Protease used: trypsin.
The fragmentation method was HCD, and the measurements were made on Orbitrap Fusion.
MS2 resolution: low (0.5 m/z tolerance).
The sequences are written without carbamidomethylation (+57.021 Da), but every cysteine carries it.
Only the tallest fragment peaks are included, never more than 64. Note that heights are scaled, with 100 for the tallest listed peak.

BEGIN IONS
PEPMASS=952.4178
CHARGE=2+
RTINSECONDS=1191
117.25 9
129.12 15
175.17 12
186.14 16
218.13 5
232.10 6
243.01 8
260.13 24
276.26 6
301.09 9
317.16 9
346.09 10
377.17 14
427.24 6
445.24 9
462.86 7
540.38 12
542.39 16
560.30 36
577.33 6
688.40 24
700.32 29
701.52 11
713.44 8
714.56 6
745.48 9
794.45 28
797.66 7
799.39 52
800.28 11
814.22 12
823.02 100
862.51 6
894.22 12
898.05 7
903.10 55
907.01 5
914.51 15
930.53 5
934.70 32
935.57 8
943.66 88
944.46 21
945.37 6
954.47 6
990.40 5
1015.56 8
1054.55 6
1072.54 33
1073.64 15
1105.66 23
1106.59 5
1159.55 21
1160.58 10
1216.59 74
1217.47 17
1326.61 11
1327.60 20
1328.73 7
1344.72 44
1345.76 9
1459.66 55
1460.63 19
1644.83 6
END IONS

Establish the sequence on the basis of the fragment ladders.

From precursor m/z 952.4178 and charge 2+, the neutral mass comes to 1902.821 Da.

Reading the y ions from the C-terminus, with water plus a proton (19.018) as the start:
y1 175.17: +156.15 = R
y2 276.26: +101.09 = T
y3 377.17: +100.91 = T
y4 540.38: +163.21 = Y
y5 700.32: +159.94 = C(+57.02)
y6 799.39: +99.07 = V
y7 914.51: +115.12 = D
y8 1015.56: +101.05 = T
y9 1072.54: +56.98 = G
y10 1159.55: +87.01 = S
y11 1216.59: +57.04 = G
y12 1344.72: +128.13 = K/Q
y13 1459.66: +114.94 = D
y15 1644.83: +185.17 = tentatively A + N, or G + K/Q, order unknown
From: last y ion; to: whole peptide (MH+); difference: 259.00 = tentatively C(+57.02) + V, or K/Q + M, order unknown

b ions, from the N-terminus, starting at a proton (1.007):
b2 260.13: +259.12 = tentatively C(+57.02) + V, or K/Q + M, order unknown
b3 317.16: +57.03 = G
b4 445.24: +128.08 = K/Q
b5 560.30: +115.06 = D
b6 688.40: +128.10 = K/Q
b7 745.48: +57.08 = G
b? 990.40: +244.92 = tentatively M + N, order unknown

Combined: [259.12]G(K/Q)D(K/Q)GSGTDVCYTTR. These steps give only the mass of each gap.

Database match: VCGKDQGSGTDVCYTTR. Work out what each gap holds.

259.12: VC(+57.02), 259.099 by calculation
Peptide mass: 1902.820 Da (calculated).

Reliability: 0.99
Fragment assignments: 175.17: y1, 276.26: y2, 377.17: y3, 540.38: y4, 700.32: y5, 799.39: y6, 914.51: y7, 1015.56: y8, 1072.54: y9, 1159.55: y10, 1216.59: y11, 1344.72: y12, 1459.66: y13, 794.45: y14(2+), 1644.83: y15, 823.02: y15(2+), 903.10: y16(2+), 260.13: b2, 317.16: b3, 445.24: b4, 560.30: b5, 688.40: b6, 745.48: b7, 990.40: b10, 1054.55: y9-18, 1326.61: y12-18, 1327.60: y12-17, 427.24: b4-18, 542.39: b5-18, 232.10: a2, 943.66: prec-18(2+), 800.28: y6+i, 1073.64: y9+i, 1160.58: y10+i, 1217.47: y11+i, 1328.73: y12-17+i, 1345.76: y12+i, 1460.63: y13+i